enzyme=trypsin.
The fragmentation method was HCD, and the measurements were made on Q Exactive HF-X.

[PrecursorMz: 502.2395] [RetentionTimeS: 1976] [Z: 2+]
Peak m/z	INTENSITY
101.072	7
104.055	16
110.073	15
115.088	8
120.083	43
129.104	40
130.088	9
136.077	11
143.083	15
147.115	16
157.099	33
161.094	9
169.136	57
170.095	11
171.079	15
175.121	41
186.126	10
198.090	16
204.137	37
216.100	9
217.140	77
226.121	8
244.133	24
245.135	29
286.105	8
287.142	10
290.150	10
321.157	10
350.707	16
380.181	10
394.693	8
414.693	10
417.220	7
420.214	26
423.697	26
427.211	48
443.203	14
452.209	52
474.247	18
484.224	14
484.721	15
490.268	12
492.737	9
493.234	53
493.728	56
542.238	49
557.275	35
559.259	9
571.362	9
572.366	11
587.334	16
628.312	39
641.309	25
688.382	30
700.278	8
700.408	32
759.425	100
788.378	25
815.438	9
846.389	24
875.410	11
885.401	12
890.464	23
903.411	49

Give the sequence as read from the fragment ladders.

The uncharged mass of the precursor at m/z 502.2395 (2+) is 1002.464 Da.

Take water plus a proton (19.018) as the start and read the y series from the C-terminus:
y1 175.121: +156.103 = R
y2 290.150: +115.029 = D
y3 427.211: +137.061 = H
y4 542.238: +115.027 = D
y5 641.309: +99.071 = V
y6 788.378: +147.069 = F
y7 875.410: +87.032 = S
Subtract the last y ion from the whole peptide (MH+): 128.06 = Q

The matching sequence is QSFVDHDR, which has a calculated mass of 1002.452 Da.

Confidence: 0.99
Peak labels:
y(1) 175.12
y(2) 290.15
y(3) 427.21
y(4) 542.24
y(5) 641.31
y(5)++ 321.16
y(6) 788.38
y(6)++ 394.69
y(7) 875.41
b(2) 216.10
b(2)-H2O 198.09
b(5)-H2O 559.26
a(1) 101.07
precursor-H2O++ 493.23
precursor-NH3++ 493.73
Imm-H 110.07
Imm-F 120.08